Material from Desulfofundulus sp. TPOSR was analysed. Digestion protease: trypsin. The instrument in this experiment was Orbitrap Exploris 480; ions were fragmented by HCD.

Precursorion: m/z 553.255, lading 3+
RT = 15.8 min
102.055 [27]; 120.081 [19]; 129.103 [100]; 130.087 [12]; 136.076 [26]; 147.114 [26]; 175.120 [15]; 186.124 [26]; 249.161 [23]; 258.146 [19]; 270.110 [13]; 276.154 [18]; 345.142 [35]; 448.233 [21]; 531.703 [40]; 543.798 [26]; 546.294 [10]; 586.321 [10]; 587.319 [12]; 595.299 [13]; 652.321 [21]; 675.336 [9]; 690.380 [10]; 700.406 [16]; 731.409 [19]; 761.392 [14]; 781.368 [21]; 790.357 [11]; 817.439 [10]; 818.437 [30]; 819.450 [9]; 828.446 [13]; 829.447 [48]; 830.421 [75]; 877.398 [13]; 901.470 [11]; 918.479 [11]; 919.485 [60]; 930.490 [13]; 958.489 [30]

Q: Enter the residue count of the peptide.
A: Length: 14 residues.

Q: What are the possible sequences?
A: RQYFGESDEDVNAK - near certain, 99%

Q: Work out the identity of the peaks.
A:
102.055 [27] [imm E]; 120.081 [19] [imm F]; 129.103 [100] [y1-H2O]; 130.087 [12] [y1-NH3]; 136.076 [26] [imm Y]; 147.114 [26] [y1]; 175.120 [15] [n/a]; 186.124 [26] [n/a]; 249.161 [23] [n/a]; 258.146 [19] [n/a]; 270.110 [13] [n/a]; 276.154 [18] [n/a]; 345.142 [35] [n/a]; 448.233 [21] [b3]; 531.703 [40] [n/a]; 543.798 [26] [n/a]; 546.294 [10] [y5]; 586.321 [10] [n/a]; 587.319 [12] [n/a]; 595.299 [13] [b4]; 652.321 [21] [b5]; 675.336 [9] [y6]; 690.380 [10] [n/a]; 700.406 [16] [n/a]; 731.409 [19] [n/a]; 761.392 [14] [n/a]; 781.368 [21] [b6]; 790.357 [11] [y7]; 817.439 [10] [n/a]; 818.437 [30] [n/a]; 819.450 [9] [n/a]; 828.446 [13] [n/a]; 829.447 [48] [n/a]; 830.421 [75] [n/a]; 877.398 [13] [y8]; 901.470 [11] [n/a]; 918.479 [11] [n/a]; 919.485 [60] [n/a]; 930.490 [13] [n/a]; 958.489 [30] [n/a]

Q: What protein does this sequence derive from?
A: Triosephosphate isomerase (tpiA, A0A1M6C4Q7, Desulfofundulus thermosubterraneus), residues 99 to 112.